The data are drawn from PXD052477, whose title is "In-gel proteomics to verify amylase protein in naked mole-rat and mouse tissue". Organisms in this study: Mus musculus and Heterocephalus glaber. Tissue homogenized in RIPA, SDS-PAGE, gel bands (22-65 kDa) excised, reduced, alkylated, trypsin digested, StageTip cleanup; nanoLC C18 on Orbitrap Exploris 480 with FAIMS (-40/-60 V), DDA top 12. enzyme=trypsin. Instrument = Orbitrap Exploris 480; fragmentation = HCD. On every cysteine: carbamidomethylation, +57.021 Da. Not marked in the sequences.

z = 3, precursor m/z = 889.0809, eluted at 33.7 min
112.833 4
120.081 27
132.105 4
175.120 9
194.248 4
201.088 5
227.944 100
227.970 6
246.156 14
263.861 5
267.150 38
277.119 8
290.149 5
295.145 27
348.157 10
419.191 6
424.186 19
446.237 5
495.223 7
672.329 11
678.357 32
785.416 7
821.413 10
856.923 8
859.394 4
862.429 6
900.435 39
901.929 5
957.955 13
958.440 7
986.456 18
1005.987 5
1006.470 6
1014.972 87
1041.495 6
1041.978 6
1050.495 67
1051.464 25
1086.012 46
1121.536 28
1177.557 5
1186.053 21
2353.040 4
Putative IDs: {"FFEAAAGGDSAGNDTGQQRLPEAEAR": "99%"}
Formula: C111H169N35O42 | Precursor mass error: +1.7 ppm | Explained intensity: 75% | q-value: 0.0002 | Protein: Uncharacterized protein MISP3 isoform X1 (Misp3, A0AAX6QGB9) | Stretches of unproven order: G12-D14, T15-R19, P21-E22, A23-E24
Interpreted peaks: Imm-F at 120.081, y1 at 175.120, int. EA at 201.088, y2 at 246.156, a2 at 267.150, int. FE at 277.119, b2 at 295.145, int. FEA at 348.157, int. FEAA at 419.191, b3 at 424.186, y4 at 446.237, b4 at 495.223, y6 at 672.329, y12 2+ at 678.357, y7 at 785.416, y15 2+ at 821.413, y16 2+ at 856.923, y17 2+ at 900.435, y18 2+ at 957.955, y19 2+ at 986.456, y20-NH3 2+ at 1006.470, y20 2+ at 1014.972, y21-H2O 2+ at 1041.495, y21-NH3 2+ at 1041.978, y21 2+ at 1050.495, y22 2+ at 1086.012, y23 2+ at 1121.536, y24 2+ at 1186.053